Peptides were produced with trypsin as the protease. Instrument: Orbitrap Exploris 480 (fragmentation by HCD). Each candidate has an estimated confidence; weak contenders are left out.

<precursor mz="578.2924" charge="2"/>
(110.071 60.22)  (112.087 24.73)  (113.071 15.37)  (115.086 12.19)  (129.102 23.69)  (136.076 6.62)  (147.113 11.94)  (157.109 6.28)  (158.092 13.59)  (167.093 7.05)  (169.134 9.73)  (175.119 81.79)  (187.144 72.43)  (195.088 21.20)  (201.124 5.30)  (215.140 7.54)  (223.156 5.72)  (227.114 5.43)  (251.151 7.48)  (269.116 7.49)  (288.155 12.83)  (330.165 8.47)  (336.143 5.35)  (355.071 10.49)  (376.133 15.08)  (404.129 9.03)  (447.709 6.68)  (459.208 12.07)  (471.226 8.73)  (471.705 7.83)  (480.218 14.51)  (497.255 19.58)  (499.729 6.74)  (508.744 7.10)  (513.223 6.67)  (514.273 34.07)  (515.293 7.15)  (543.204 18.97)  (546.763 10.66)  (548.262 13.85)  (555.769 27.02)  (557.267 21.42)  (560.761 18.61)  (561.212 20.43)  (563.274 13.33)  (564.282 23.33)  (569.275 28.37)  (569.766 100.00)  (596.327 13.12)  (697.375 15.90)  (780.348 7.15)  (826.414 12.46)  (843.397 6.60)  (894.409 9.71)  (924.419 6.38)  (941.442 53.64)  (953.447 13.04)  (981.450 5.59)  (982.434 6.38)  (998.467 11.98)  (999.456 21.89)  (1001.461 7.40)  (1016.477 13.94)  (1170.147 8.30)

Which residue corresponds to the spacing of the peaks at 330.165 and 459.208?
The residue mass of glutamate (E) is 129.043, which matches the gap of 129.043.

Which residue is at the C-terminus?
Arginine, R.

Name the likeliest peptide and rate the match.
TIDETVHNAR (firm, 99%)

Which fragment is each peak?
110.071  H immonium
112.087  R-17 immonium
157.109  y1-18
158.092  y1-17
175.119  y1
187.144  a2
215.140  b2
330.165  b3
459.208  b4
471.226  y8^2
497.255  y4
596.327  y5
697.375  y6
826.414  y7
924.419  y8-17
941.442  y8
981.450  b9

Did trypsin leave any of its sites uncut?
None were missed.